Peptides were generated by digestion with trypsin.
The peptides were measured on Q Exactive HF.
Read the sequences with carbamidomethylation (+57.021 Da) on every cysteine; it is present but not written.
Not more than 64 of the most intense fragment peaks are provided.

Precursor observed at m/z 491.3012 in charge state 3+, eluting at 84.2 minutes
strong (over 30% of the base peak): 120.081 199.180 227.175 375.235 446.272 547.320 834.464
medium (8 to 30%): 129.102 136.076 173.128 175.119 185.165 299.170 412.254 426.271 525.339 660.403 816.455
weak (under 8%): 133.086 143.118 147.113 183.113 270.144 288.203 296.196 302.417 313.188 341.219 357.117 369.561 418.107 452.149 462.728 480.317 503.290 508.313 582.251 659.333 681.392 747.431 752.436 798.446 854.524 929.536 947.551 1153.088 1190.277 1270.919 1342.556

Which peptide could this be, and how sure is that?
LIAQVISSLTASLR, very strong

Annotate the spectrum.
175.119 y1, 199.180 a2, 227.175 b2, 288.203 y2, 299.170 internal AQV, 313.188 internal IAQ, 341.219 internal QVI, 375.235 y3, 412.254 internal IAQV, 426.271 b4, 446.272 y4, 508.313 b5-NH3, 525.339 b5, 547.320 y5, 660.403 y6, 747.431 y7, 816.455 y8-H2O, 834.464 y8, 929.536 y9-H2O, 947.551 y9

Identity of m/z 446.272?
That's y4 at m/z 446.272, in other words the last 4 residues (ASLR), charge 1+.

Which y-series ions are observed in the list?
y1, y2, y3, y4, y5, y6, y7, y8 and y9.

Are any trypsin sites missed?
No.